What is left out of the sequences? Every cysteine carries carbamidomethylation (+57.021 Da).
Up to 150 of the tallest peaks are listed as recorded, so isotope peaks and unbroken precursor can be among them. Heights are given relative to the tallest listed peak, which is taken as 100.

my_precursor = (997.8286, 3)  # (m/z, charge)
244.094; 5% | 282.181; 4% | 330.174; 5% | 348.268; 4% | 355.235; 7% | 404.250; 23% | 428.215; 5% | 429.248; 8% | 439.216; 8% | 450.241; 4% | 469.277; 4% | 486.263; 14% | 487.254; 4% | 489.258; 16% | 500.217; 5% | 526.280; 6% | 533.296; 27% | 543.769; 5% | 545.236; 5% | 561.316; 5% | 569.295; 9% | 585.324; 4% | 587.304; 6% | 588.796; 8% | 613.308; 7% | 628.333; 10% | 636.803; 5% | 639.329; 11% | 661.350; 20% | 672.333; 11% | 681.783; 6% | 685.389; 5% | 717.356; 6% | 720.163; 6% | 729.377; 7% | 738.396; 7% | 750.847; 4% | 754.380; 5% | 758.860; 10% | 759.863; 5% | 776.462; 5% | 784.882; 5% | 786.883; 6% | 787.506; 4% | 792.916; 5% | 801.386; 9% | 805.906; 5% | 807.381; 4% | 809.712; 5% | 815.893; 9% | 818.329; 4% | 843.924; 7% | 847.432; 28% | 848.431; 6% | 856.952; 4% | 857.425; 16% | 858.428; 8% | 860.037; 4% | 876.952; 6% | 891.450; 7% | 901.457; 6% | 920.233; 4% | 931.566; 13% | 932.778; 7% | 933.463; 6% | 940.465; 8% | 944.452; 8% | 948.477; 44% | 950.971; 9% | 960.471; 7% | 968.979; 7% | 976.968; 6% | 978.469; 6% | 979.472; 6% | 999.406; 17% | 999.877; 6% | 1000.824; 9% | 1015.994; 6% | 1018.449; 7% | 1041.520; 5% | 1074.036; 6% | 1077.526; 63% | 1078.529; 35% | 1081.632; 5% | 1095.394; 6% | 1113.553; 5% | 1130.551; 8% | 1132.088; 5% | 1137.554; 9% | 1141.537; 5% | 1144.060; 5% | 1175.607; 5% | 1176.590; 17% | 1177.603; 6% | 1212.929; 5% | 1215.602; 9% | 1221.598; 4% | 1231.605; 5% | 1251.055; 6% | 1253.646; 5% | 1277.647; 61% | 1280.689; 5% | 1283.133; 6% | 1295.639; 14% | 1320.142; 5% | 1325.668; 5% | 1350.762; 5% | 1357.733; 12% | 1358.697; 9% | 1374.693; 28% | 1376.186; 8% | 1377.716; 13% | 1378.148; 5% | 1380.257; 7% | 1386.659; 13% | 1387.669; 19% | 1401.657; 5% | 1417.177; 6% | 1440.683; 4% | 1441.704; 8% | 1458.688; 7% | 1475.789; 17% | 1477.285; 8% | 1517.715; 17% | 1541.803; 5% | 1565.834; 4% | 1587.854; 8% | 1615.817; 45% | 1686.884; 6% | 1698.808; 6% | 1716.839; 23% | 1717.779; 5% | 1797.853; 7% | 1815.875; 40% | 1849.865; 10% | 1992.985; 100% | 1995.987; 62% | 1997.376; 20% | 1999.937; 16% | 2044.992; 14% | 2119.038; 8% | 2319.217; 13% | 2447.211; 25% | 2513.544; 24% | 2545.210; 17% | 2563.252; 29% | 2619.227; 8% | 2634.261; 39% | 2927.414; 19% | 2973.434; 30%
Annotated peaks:
int. DQ 244.094
y4 404.250
int. LADQ 428.215
b4 429.248
b5-H2O 526.280
y5 533.296
int. ETWQ 545.236
y10²⁺ 588.796
y11²⁺ 639.329
y6 661.350
b6 672.333
y13-H2O²⁺ 729.377
y13²⁺ 738.396
b13²⁺ 758.860
y7 847.432
y7 M+1 848.431
b8 857.425
b8 M+1 858.428
b9 944.452
y8 948.477
y17-NH3²⁺ 1015.994
y9 1077.526
y9 M+1 1078.529
b10 1130.551
y19²⁺ 1132.088
y10 1176.590
y10 M+1 1177.603
y21-H2O²⁺ 1215.602
b21-NH3²⁺ 1221.598
y11 1277.647
y12-H2O 1358.697
b12 1387.669
y13 1475.789
y15-NH3 1716.839
b16-H2O 1797.853
b16 1815.875
y22-H2O 2545.210
y22 2563.252
y23 2634.261
Sequence: MLLADQGQSWKEEVVTVETWQEGSLK, 99%
Mods: none; Monoisotopic mass: 2990.4695 Da; Matched intensity: 39%; Cleavages seen: 17 of 25; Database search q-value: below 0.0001; Protein match: Glutathione S-transferase P (GSTP1, P09211); Protein positions: 20-45; Measured neutral mass: 2990.464 Da; Order taken from the database: M1-L3, D5-Q6, K11-E12, G23-K26

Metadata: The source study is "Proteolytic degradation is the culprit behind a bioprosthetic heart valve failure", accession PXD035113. The sample material stems from Homo sapiens. Digested with trypsin. Measurements were performed with maXis as the instrument.